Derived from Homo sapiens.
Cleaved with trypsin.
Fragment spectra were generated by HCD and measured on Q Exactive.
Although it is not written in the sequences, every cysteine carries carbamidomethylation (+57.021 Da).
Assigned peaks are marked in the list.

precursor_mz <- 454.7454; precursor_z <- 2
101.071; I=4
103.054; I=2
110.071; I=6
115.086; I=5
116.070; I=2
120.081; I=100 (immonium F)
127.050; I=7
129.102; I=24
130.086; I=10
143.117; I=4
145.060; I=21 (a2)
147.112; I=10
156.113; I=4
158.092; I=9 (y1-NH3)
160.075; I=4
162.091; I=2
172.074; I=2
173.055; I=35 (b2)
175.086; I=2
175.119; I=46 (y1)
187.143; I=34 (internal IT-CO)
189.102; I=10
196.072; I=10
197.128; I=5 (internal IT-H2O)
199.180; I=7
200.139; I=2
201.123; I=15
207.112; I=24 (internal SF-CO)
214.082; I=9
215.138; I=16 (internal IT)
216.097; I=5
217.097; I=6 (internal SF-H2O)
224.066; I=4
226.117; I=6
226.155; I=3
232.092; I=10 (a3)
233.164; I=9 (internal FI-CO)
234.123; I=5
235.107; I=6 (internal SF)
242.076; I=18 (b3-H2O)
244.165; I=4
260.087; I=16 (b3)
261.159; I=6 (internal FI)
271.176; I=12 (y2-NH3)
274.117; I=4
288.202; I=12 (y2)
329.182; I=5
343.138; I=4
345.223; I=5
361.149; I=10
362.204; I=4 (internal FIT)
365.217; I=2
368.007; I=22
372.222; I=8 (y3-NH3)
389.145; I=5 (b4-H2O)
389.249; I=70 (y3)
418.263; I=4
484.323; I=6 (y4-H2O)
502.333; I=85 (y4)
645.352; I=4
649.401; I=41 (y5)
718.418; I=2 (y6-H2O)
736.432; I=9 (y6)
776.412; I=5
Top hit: DGSFITLR
ID confidence: 0.99
PTMs: none
Elemental formula: C40H65N11O13
Intensity explained: 73%
Bond coverage: 6 of 7
Measured neutral mass: 907.476 Da
Order not fixed by the main ion series: D1-G2